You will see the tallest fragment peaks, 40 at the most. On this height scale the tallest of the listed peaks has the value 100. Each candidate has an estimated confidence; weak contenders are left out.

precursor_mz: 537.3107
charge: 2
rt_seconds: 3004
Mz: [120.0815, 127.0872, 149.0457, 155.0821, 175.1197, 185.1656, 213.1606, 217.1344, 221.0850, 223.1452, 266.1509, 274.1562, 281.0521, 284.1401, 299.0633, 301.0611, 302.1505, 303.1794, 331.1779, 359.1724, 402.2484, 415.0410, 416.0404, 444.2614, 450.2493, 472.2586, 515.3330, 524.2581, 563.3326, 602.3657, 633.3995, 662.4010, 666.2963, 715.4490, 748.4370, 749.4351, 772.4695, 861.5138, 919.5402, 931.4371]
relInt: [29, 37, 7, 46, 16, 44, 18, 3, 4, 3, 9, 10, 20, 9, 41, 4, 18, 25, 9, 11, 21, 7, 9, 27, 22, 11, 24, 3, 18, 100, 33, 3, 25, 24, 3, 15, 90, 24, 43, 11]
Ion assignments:
m/z 120.08: imm. F
m/z 127.09: a2
m/z 155.08: b2
m/z 175.12: y1
m/z 185.17: internal-LV-CO
m/z 213.16: internal-LV
m/z 274.16: a3
m/z 284.14: b3-H2O
m/z 302.15: b3
m/z 303.18: y2
m/z 331.18: a4
m/z 359.17: b4
m/z 402.25: y3
m/z 444.26: a5
m/z 472.26: b5
m/z 515.33: y4
m/z 602.37: y5
m/z 715.45: y6
m/z 772.47: y7
m/z 919.54: y8
Candidates, best first:
1) GPFGLSLVQR - firm
Precursor error: +3.6 ppm; Neutral mass: 1072.607 Da; Residues the ladder does not order: G1-P2

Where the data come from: This one is from Homo sapiens. For these spectra the fragmentation method was HCD.